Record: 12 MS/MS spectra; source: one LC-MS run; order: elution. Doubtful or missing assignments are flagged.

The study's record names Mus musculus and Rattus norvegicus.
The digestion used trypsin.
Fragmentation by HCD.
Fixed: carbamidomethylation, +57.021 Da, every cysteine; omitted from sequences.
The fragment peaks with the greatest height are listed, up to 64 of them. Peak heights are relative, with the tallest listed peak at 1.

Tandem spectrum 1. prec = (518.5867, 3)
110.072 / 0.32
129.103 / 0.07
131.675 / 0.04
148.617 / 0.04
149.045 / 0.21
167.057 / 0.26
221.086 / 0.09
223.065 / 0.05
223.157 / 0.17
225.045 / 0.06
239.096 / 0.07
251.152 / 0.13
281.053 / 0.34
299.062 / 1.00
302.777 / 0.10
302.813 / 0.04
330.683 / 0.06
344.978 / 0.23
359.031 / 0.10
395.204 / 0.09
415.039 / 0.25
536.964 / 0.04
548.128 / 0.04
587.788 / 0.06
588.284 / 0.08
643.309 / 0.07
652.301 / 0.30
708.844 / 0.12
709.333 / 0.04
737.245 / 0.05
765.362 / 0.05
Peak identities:
y7^2+: 330.683
y8^2+ +E: 395.204
y12^2+: 587.788
y13^2+ +E: 652.301
y14^2+ +L: 708.844
b2 +HL: 251.152
b7: 765.362
y13-H2O^2+: 643.309
a2: 223.157
imm. H: 110.072
y12^2+ isotope: 588.284
Putative peptide: HLEAQADEGGAGSRR (confidence 0.90)
Chemical formula: C61H100N24O24
Precursor error: +2.6 ppm
Neutral mass: 1552.738 Da

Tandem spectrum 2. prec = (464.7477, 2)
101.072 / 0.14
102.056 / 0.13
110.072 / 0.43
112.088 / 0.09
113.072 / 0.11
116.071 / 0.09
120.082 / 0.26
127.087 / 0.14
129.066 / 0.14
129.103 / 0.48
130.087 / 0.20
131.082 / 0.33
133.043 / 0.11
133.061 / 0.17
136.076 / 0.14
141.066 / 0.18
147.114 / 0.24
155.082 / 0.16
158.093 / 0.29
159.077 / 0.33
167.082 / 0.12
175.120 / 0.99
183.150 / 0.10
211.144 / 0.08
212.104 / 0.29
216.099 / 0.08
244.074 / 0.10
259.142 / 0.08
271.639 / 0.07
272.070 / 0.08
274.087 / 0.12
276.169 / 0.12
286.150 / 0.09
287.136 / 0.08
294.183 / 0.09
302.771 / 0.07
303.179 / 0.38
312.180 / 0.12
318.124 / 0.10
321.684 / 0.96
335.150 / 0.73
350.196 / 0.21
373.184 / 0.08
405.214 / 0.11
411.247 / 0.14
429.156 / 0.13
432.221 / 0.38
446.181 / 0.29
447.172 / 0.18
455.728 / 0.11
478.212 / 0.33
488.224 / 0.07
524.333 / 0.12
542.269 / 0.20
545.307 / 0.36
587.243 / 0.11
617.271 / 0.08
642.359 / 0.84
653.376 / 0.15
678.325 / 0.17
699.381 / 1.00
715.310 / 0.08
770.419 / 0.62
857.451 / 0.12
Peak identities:
y1 +R: 175.120
y2 +Q: 303.179
y3 +E: 432.221
y4 +L: 545.307
y5 +P: 642.359
y5^2+: 321.684
y6 +G: 699.381
y6^2+: 350.196
y7 +A: 770.419
y8 +S: 857.451
b2 +AS: 159.077
b4 +AG: 287.136
y1-NH3: 158.093
y2-NH3: 286.150
b2-H2O: 141.066
b3-H2O: 212.104
a2: 131.082
a4: 259.142
int. GP-CO: 127.087
int. AG: 129.066
int. GP: 155.082
int. PL-CO: 183.150
int. PL: 211.144
int. SAG: 216.099
imm. Q: 101.072
imm. E: 102.056
imm. R-NH3: 112.088
Putative peptide: ASAGPLEQR (confidence 0.99)
Chemical formula: C38H65N13O14
Precursor error: +3.7 ppm
Neutral mass: 927.481 Da

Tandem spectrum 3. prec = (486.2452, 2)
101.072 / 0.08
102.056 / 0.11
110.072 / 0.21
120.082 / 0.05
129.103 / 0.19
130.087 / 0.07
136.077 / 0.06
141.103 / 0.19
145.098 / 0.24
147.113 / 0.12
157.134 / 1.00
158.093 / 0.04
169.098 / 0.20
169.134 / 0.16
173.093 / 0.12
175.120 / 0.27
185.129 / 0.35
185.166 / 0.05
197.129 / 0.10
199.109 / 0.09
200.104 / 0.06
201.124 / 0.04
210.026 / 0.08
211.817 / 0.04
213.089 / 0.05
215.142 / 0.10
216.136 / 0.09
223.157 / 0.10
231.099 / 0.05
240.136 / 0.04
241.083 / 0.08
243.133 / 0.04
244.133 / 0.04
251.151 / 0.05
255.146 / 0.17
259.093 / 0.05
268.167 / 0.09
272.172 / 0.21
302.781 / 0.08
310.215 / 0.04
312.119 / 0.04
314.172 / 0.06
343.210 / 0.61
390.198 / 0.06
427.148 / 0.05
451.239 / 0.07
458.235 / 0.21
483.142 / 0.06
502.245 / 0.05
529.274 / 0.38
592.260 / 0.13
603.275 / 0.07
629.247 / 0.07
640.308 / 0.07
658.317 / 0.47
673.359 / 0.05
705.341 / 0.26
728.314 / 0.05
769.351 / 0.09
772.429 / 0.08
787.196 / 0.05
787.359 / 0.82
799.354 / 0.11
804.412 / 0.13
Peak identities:
y1 +R: 175.120
y2 +P: 272.172
y3 +A: 343.210
y4 +D: 458.235
y5 +A: 529.274
y6 +E: 658.317
y7 +E: 787.359
b2 +AL: 185.129
b3 +E: 314.172
y1-NH3: 158.093
y2-NH3: 255.146
y6-H2O: 640.308
y7-H2O: 769.351
a2: 157.134
int. AP-CO: 141.103
int. AP: 169.098
int. LE-CO: 215.142
int. EE-CO: 231.099
int. EE-H2O: 241.083
int. LE: 243.133
int. EE: 259.093
imm. E: 102.056
Putative peptide: ALEEADAPR (confidence 0.99)
Chemical formula: C40H66N12O16
Precursor error: +4.0 ppm
Neutral mass: 970.476 Da

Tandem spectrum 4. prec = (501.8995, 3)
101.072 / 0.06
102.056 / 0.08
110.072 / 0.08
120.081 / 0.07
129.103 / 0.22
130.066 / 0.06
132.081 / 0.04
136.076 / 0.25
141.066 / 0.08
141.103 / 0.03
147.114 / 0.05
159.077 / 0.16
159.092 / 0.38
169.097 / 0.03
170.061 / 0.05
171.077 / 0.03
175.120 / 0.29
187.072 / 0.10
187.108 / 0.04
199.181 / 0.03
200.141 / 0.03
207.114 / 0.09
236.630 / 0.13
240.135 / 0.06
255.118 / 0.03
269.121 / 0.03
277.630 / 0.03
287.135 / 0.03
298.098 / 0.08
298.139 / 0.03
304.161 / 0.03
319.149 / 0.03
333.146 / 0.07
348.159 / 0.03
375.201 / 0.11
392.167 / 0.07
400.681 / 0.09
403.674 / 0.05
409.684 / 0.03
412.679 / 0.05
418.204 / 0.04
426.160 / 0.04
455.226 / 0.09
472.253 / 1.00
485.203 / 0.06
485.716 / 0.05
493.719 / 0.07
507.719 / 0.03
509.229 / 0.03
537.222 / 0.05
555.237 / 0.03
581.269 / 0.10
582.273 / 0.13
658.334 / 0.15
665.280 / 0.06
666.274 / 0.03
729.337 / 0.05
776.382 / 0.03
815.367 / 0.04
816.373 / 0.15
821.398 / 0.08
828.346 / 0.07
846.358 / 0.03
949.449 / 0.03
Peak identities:
y1 +R: 175.120
y2 +E: 304.161
y3 +A: 375.201
y4 +P: 472.253
y4^2+: 236.630
y5 +W: 658.334
y6 +Y: 821.398
y7 +Q: 949.449
b4: 555.237
b6 +QY: 846.358
y2-NH3: 287.135
y4-NH3: 455.226
b2-H2O: 240.135
b4-H2O: 537.222
b5-NH3: 666.274
b5-H2O^2+: 333.146
b6-H2O: 828.346
b7-H2O^2+: 507.719
a1: 102.056
int. PA-CO: 141.103
int. PA: 169.097
int. CH: 298.098
int. PAE: 298.139
int. CHQ: 426.160
imm. Q: 101.072
imm. H: 110.072
imm. Y: 136.076
imm. W: 159.092
Putative peptide: EKCHQYWPAER (confidence 0.99)
Chemical formula: C66H94N20O19S
Precursor error: +2.8 ppm
Neutral mass: 1502.677 Da

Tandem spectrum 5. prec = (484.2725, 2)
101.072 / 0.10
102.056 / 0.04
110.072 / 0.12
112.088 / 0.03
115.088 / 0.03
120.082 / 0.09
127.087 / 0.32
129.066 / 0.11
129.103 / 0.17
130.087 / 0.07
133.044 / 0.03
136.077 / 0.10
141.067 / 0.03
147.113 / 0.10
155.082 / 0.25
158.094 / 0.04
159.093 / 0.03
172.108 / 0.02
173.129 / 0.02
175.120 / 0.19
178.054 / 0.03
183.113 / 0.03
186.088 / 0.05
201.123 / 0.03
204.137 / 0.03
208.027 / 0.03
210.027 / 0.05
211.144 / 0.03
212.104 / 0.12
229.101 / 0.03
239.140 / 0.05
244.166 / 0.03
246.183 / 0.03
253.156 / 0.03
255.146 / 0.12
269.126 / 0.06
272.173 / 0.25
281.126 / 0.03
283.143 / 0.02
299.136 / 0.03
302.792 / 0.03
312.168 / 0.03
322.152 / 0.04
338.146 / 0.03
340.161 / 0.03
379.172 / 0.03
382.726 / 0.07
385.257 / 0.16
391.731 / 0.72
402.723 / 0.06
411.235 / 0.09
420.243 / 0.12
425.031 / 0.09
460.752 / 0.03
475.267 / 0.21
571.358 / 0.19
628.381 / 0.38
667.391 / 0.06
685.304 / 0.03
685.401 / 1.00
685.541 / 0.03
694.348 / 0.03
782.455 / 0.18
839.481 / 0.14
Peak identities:
y1 +R: 175.120
y2 +P: 272.173
y3 +L: 385.257
y5 +SV: 571.358
y6 +G: 628.381
y7 +G: 685.401
y8 +P: 782.455
y8^2+: 391.731
y9 +G: 839.481
y9^2+: 420.243
b2 +GA: 129.066
b3 +G: 186.088
b4 +P: 283.143
b5 +G: 340.161
y2-NH3: 255.146
y7-H2O: 667.391
y8-H2O^2+: 382.726
y9-H2O^2+: 411.235
b5-H2O: 322.152
b6-H2O: 379.172
a2: 101.072
a3: 158.094
a5: 312.168
p-H2O^2+: 475.267
int. GP-CO: 127.087
int. GP: 155.082
int. LP: 211.144
int. GPG: 212.104
int. GPGG: 269.126
int. PGGS: 299.136
imm. R-NH3: 112.088
Putative peptide: GAGPGGSVLPR (confidence 0.99)
Chemical formula: C41H70N14O13
Precursor error: +6.0 ppm
Neutral mass: 966.530 Da

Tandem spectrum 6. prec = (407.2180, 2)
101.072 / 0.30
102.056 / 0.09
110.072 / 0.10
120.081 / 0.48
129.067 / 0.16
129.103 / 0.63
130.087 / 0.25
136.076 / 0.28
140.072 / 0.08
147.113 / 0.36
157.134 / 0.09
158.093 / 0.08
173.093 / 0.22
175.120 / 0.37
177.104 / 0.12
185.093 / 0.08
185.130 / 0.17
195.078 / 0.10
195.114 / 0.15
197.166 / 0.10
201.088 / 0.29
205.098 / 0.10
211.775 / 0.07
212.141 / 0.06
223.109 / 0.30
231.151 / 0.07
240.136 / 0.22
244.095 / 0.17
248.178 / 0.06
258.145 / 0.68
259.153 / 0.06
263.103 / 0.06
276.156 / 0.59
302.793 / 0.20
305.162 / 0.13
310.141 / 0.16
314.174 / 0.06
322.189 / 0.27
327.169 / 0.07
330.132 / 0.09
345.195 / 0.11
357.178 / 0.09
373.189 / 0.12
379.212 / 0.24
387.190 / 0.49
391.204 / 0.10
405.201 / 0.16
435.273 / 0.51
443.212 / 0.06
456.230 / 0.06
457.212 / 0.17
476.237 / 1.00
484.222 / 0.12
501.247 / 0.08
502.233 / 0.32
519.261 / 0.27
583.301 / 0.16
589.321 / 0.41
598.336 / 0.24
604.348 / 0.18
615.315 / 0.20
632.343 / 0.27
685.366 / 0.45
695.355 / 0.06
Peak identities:
y1 +R: 175.120
y2 +F: 322.189
y3 +I: 435.273
y4 +Y: 598.336
y5 +S: 685.366
b2 +GA: 129.067
y1-NH3: 158.093
y2-NH3: 305.162
a2: 101.072
imm. F: 120.081
imm. Y: 136.076
Putative peptide: GASYIFR (confidence 0.95); or GASYLFR (confidence 0.05)
The sequence fits with Ile and with Leu.
Chemical formula: C38H56N10O10
Precursor error: +4.1 ppm
Neutral mass: 812.421 Da

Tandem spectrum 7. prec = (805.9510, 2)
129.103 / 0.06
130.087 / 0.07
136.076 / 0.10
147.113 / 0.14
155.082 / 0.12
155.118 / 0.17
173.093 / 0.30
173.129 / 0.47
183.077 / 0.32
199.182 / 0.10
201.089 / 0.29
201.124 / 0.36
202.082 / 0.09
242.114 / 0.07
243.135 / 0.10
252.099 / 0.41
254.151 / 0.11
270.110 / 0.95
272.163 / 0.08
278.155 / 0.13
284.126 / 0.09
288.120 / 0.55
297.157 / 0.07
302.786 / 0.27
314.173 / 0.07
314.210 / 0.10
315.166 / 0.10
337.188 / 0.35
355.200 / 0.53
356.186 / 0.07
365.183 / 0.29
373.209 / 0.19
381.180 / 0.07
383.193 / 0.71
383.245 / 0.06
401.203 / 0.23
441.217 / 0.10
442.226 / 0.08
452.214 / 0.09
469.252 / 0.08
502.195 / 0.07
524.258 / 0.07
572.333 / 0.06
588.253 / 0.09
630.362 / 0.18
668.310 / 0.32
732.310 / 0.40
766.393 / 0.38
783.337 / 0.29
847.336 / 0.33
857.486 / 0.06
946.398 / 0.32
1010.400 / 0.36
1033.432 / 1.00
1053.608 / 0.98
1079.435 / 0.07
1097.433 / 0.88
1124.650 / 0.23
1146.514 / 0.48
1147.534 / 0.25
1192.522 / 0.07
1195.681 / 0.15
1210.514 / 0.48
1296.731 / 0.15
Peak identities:
y6: 630.362
y8 +NL: 857.486
y10 +PV: 1053.608
y11 +A: 1124.650
y12 +A: 1195.681
y13 +T: 1296.731
b2 +NS: 202.082
b3 +L: 315.166
b3-H2O: 297.157
Putative peptide: NSLTAAPVNLPGTSLR (confidence 0.90)
Chemical formula: C69H119N21O23
Precursor error: +5.4 ppm
Neutral mass: 1609.887 Da

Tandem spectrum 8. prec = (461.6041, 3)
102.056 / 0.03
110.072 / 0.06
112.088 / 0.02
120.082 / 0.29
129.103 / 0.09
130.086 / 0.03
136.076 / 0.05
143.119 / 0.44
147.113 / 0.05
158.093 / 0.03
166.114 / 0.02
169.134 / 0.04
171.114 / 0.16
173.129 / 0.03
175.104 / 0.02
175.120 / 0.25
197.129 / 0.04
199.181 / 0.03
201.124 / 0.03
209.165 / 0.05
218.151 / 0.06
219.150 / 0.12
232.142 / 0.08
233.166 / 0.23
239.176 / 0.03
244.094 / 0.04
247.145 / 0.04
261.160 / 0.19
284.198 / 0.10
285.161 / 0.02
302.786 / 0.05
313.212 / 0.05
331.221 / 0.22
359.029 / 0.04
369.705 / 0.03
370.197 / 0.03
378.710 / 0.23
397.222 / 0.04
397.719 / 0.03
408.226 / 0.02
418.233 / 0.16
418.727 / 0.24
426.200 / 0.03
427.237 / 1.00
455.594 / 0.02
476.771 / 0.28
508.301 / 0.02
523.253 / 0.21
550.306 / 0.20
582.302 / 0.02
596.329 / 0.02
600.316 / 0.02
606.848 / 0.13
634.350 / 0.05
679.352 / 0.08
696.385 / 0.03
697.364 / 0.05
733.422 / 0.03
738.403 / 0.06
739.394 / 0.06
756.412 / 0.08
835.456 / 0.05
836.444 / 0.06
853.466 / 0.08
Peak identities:
y1 +R: 175.120
y2 +R: 331.221
y2^2+: 166.114
y6: 756.412
y6^2+: 378.710
y7 +P: 853.466
y7^2+: 427.237
y8^2+ +V: 476.771
y9^2+ +F: 550.306
y10^2+ +L: 606.848
b2 +GL: 171.114
b3 +L: 284.198
y1-NH3: 158.093
y2-H2O: 313.212
y6-H2O: 738.403
y6-NH3: 739.394
y6-H2O^2+: 369.705
y6-NH3^2+: 370.197
y7-H2O: 835.456
y7-NH3: 836.444
y7-H2O^2+: 418.233
y7-NH3^2+: 418.727
b11-NH3^2+: 596.329
a2: 143.119
int. VP-CO: 169.134
int. VP: 197.129
int. FV-CO: 219.150
int. LF-CO: 233.166
int. FV: 247.145
int. LF: 261.160
int. VPPN: 408.226
int. PNVD: 426.200
int. PPNVD: 523.253
int. PNVDR: 582.302
int. PPNVDR: 679.352
imm. R-NH3: 112.088
imm. F: 120.082
Putative peptide: GLLFVPPNVDRR (confidence 0.99)
Chemical formula: C63H103N19O16
Precursor error: +5.4 ppm
Neutral mass: 1381.790 Da

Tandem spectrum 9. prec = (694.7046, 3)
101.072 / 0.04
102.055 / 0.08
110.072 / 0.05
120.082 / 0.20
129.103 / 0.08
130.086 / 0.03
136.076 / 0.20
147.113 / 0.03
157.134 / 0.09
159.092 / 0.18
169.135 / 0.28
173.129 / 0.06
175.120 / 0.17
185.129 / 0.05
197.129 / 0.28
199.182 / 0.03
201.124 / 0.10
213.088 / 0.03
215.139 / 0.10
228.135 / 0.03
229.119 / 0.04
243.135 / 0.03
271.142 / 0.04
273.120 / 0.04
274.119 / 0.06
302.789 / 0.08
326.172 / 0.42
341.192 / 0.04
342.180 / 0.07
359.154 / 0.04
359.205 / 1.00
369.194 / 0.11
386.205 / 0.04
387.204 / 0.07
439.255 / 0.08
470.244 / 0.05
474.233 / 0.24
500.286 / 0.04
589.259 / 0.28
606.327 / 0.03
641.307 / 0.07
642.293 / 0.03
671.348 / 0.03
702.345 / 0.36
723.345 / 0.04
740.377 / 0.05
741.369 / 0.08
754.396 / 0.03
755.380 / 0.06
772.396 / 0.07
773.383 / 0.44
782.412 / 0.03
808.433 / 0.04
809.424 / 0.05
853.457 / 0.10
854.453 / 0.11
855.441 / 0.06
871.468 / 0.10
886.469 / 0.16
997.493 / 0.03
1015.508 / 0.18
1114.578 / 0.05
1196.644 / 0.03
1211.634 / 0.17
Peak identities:
y1 +R: 175.120
y3 +PS: 359.205
y4 +D: 474.233
y5 +D: 589.259
y6 +L: 702.345
y7 +A: 773.383
y8 +I: 886.469
y9 +E: 1015.508
y10 +V: 1114.578
y11 +P: 1211.634
b2 +IS: 201.124
b3 +W: 387.204
b4 +L: 500.286
b7 +TNG: 772.396
b8 +V: 871.468
b11 +PVE: 1196.644
y3-H2O: 341.192
y3-NH3: 342.180
y9-H2O: 997.493
b3-H2O: 369.194
b7-H2O: 754.396
b7-NH3: 755.380
b8-H2O: 853.457
b8-NH3: 854.453
a2: 173.129
int. IA-CO: 157.134
int. VP-CO: 169.135
int. IA: 185.129
int. VP: 197.129
int. DP: 213.088
int. LT: 215.139
int. VE: 229.119
int. EI: 243.135
int. NGV: 271.142
int. TNG: 273.120
int. SW: 274.119
int. PVE: 326.172
int. LTNG: 386.205
int. PVEI: 439.255
imm. E: 102.055
imm. W: 159.092
Putative peptide: ISWLTNGVPVEIALDDPSR (confidence 0.99)
Chemical formula: C93H148N24O30
Precursor error: +6.1 ppm
Neutral mass: 2081.092 Da

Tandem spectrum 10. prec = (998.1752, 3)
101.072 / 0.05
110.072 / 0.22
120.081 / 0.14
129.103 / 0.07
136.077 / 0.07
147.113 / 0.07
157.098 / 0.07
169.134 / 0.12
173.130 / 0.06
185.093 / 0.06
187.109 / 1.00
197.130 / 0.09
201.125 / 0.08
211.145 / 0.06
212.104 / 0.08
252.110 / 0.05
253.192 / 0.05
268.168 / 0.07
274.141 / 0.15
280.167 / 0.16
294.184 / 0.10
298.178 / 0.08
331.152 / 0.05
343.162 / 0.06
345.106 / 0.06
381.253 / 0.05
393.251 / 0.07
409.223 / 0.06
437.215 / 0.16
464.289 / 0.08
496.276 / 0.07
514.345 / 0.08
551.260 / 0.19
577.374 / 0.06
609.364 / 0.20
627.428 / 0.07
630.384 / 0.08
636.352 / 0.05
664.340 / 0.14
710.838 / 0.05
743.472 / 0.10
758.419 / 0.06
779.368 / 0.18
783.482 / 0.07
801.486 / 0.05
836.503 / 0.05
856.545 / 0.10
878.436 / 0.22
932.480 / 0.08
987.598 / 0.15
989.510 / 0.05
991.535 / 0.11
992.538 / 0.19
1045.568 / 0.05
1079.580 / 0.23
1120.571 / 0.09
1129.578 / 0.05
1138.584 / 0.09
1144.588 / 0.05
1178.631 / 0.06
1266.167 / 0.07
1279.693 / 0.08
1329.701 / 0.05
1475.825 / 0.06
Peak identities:
y1 +K: 147.113
y2 +F: 294.184
y3 +V: 393.251
y3^2+: 197.130
y4 +A: 464.289
y5 +L: 577.374
y9: 992.538
y10 +S: 1079.580
y12 +TV: 1279.693
y14 +PV: 1475.825
b5: 496.276
b6 +I: 609.364
y1-H2O: 129.103
a2: 201.125
a3: 298.178
int. PLG: 268.168
int. VSS: 274.141
int. PLGI: 381.253
imm. F: 120.081
Putative peptide: LDPLGISCVNFDDAPVTVSSNVDLAVFK (confidence 0.90)
Chemical formula: C133H210N32O44S
Precursor error: +4.6 ppm
Neutral mass: 2991.504 Da

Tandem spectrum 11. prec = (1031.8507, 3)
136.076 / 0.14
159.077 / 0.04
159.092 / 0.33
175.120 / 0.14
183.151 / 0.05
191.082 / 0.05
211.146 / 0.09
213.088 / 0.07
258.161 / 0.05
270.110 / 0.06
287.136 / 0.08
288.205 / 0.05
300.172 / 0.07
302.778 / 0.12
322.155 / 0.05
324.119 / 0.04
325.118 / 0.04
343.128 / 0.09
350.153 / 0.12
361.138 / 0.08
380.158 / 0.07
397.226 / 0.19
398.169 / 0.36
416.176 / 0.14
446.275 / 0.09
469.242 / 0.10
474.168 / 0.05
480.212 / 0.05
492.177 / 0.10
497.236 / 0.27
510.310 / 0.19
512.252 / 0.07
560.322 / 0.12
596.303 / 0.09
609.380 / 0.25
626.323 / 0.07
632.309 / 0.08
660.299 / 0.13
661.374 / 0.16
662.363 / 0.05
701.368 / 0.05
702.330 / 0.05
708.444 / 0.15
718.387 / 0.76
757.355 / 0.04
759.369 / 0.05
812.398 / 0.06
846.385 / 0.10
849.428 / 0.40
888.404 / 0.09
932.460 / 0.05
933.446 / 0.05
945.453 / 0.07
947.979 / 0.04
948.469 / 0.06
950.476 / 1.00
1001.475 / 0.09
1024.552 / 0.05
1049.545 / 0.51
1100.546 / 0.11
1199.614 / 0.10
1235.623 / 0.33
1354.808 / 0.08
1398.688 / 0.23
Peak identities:
y1 +R: 175.120
y2 +L: 288.205
y4 +SA: 446.275
y5 +N: 560.322
y7 +GT: 718.387
y8 +M: 849.428
y9 +T: 950.476
y10 +V: 1049.545
y11 +W: 1235.623
y12 +Y: 1398.688
b4: 361.138
b5 +M: 492.177
b8 +PLW: 888.404
b9 +L: 1001.475
b10 +V: 1100.546
b11 +V: 1199.614
y7-NH3: 701.368
y9-H2O: 932.460
y9-NH3: 933.446
b4-H2O: 343.128
b5-H2O: 474.168
int. TG: 159.077
int. PL-CO: 183.151
int. PL: 211.146
int. PD: 213.088
int. PDG: 270.110
int. LW: 300.172
int. YW-CO: 322.155
int. YW: 350.153
int. PLW: 397.226
int. PDGQ: 398.169
int. PDGQV: 497.236
int. PLWL: 510.310
int. PLWLV: 609.380
int. PDGQVY: 660.299
int. PLWLVV: 708.444
imm. Y: 136.076
imm. W: 159.092
Putative peptide: DSTGMPLWLVVPDGQVYWVTMGTNSALR (confidence 0.99)
Chemical formula: C139H213N35O41S2
Precursor error: +6.6 ppm
Neutral mass: 3092.530 Da

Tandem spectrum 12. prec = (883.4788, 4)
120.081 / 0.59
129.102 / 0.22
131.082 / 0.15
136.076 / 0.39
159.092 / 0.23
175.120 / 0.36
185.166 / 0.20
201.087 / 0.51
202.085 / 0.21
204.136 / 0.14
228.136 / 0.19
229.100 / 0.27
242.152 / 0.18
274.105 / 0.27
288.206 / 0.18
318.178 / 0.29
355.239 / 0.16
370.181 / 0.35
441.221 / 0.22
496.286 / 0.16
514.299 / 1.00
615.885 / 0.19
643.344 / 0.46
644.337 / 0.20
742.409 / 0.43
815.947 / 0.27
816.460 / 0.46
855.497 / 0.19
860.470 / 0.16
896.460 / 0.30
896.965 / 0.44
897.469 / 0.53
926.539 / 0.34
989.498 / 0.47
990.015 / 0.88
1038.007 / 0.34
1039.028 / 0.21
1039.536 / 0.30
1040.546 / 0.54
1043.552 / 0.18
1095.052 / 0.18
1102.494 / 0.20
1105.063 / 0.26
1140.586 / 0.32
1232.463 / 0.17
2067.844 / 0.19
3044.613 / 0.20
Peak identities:
y2 +GK: 204.136
y3 +N: 318.178
y5 +PV: 514.299
y6 +E: 643.344
y7 +V: 742.409
y8 +I: 855.497
y9 +A: 926.539
b3 +SAD: 274.105
y1-H2O: 129.102
a2: 131.082
int. GAV: 228.136
imm. F: 120.081
imm. Y: 136.076
Putative peptide: SADYVNLALKDGAVSLVINLGSGAFEAIVEPVNGK (confidence 0.60); or another sequence or form (confidence 0.40)
Neutral mass: 3529.886 Da